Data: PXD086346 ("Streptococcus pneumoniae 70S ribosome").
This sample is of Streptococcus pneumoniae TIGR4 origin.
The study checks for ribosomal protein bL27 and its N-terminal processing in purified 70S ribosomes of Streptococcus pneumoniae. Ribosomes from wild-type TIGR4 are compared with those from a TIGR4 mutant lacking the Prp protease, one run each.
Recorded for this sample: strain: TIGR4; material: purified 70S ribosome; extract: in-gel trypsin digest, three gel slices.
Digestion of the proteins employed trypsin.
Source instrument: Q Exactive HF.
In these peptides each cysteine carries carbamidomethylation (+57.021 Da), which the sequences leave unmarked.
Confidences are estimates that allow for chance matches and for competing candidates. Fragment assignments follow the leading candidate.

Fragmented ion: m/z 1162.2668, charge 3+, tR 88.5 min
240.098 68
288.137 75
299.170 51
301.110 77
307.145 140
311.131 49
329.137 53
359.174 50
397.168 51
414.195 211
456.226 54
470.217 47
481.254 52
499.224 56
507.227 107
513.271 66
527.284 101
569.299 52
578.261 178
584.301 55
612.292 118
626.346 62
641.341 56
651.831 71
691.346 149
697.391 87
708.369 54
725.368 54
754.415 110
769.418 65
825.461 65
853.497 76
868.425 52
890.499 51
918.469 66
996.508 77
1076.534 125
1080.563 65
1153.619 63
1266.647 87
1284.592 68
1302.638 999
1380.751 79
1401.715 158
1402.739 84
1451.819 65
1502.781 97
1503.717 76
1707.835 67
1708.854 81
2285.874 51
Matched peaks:
y2 +CK: 307.15
y4 +AE: 507.23
y5 +A: 578.26
y6 +L: 691.35
y8 +NI: 918.47
y10 +GT: 1076.53
y12 +PE: 1302.64
y12^2+: 651.83
y13 +V: 1401.72
y14 +T: 1502.78
b3 +LNA: 299.17
b4 +D: 414.20
b5 +I: 527.28
b6 +V: 626.35
b4-17: 397.17
b9-18: 890.50
internal TW: 288.14
internal ATW: 359.17
internal PATW: 456.23
Sequences that fit:
* LNADIVGKPATWIAEQAGFTVPEGTNILAAECK (90%)
PTMs: only the fixed ones
Theoretical neutral mass: 3483.7708 Da
Precursor error: +2.2 ppm
Intensity explained: 56%
Bond coverage: 13 of 32
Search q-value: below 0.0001
From protein: Aldehyde-alcohol dehydrogenase (adhE, A0A0H2URT2)
Position in protein: 312-344
Observed mass: 3483.779 Da
Order not shown by the fragments: L1-A3, G7-F19, P22-E23, G24-T25, N26-I27, A30-E31, C32-K33